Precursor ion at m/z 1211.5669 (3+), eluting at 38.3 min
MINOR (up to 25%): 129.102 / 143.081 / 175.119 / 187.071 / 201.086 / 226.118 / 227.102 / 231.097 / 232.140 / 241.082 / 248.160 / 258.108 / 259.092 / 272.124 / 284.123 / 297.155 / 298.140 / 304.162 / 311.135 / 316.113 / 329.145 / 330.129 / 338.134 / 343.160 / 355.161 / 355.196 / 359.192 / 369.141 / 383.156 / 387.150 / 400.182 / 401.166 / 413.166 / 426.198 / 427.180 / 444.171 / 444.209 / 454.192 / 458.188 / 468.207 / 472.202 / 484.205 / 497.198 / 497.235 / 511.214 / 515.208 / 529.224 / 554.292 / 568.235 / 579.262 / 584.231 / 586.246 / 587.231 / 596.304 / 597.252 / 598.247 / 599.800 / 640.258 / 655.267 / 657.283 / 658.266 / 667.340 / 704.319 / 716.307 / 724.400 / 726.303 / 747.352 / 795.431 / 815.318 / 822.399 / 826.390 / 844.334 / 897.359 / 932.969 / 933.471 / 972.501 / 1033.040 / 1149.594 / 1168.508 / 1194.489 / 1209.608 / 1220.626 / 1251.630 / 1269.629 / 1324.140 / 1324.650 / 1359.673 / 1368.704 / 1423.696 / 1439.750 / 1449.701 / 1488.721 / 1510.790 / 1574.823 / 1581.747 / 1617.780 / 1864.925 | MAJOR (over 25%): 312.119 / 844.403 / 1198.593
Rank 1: EEAAAGEEGAAGGDPQEAKPQEAAVAPEKPPASDETK
Match confidence: 0.99
Lower-ranked matches: -
Formula: C151H238N42O62; Intensity explained: 78%; Bond coverage: 21 of 36; From protein: Myristoylated alanine-rich C-kinase substrate (MARCKS, P29966); Organism: Homo sapiens; Residues the ladder does not order: G12-D14, P15-K19, P20-A23, P27-E28, P31-A32, S33-E35, T36-K37
Fragment assignments:
129.10 y1-18
143.08 int(AA)
187.07 int(GE)
201.09 int(EA)
226.12 int(PQ)
227.10 int(PE)
231.10 a2
241.08 b2-18
248.16 y2
258.11 int(QE)
259.09 b2
272.12 int(EAA)
298.14 int(APE)
311.14 int(QEA-18)
312.12 b3-18
316.11 int(GEE)
329.15 int(QEA)
330.13 b3
343.16 int(EAAA)
355.16 int(PQE)
355.20 int(PEK)
359.19 y3-18
383.16 b4-18
387.15 int(AGEE)
400.18 int(QEAA)
401.17 b4
426.20 int(PQEA)
444.21 a5
454.19 b5-18
468.21 int(PPASD)
472.20 b5
497.24 int(PQEAA)
511.21 b6-18
529.22 b6
554.29 int(PQEAK)
579.26 y5
596.30 int(PQEAAV)
597.25 int(PPASDE)
599.80 y11^2
640.26 b7-18
658.27 b7
747.35 y7
826.39 y8-18
844.33 b9
844.40 y8
897.36 b10-18
932.97 y18^2
933.47 y18^2 isotope
972.50 y9
1198.59 y11
1209.61 y23^2
1251.63 y12-18
1269.63 y12
1324.14 y26^2
1324.65 y26^2 isotope
1359.67 y27^2
1368.70 y13
1423.70 y29^2
1439.75 y14
1864.93 y18

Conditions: The sample originates from Homo sapiens. The sample: clinical group: histologically normal; time: fetal; material: brain; extract: basic reversed-phase peptide fractionation; method: basic reversed-phase fractionation, LTQ Orbitrap Elite; fraction: 17. Fragmentation | HCD.